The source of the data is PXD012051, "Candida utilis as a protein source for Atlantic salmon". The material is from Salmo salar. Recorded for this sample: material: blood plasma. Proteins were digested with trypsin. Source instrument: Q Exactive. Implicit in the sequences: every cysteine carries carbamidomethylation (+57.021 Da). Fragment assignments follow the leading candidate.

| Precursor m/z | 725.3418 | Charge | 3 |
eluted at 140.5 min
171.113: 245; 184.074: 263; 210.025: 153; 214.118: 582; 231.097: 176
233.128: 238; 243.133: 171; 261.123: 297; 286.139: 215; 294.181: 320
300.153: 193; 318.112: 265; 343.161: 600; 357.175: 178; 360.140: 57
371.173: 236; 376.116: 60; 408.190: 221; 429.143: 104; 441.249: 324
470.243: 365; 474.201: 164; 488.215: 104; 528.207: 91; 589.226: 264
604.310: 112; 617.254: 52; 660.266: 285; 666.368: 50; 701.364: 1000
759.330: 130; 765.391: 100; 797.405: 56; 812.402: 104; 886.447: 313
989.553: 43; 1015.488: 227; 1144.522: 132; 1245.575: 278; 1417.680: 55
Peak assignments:
| m/z | ion |
|---|---|
| 171.113 | int(AV) |
| 214.118 | b2 |
| 231.097 | int(TE) |
| 233.128 | int(PY-CO) |
| 243.133 | int(LE) |
| 261.123 | int(PY) |
| 286.139 | int(DAV) |
| 294.181 | y2 |
| 318.112 | int(MDA) |
| 343.161 | b3 |
| 357.175 | int(DAVA) |
| 360.140 | int(TEE) |
| 376.116 | int(EMD) |
| 408.190 | int(PYF) |
| 441.249 | y3 |
| 474.201 | b4 |
| 589.226 | b5 |
| 604.310 | y4 |
| 660.266 | b6 |
| 701.364 | y5 |
| 759.330 | b7 |
| 812.402 | y6-NH3 |
| 886.447 | y7 |
| 1015.488 | y8 |
| 1144.522 | y9 |
| 1245.575 | y10 |
Top hit: (carb)-GLEMDAVAVTEEGQPYFFK
Match confidence: 90%
Modified residues: carbamylation on the N-terminus
Chemical formula: C98H144N22O32S
Calculated mass: 2173.0038 Da
Error: -0.1 ppm
Matched intensity: 79%
Backbone bonds with an ion: 14 of 18
Protein match: Hemopexin (hpxa, A0A1S3PQV6)
Residues the ladder does not order: G1-L2, A8-V9, G13-Q14, F18-K19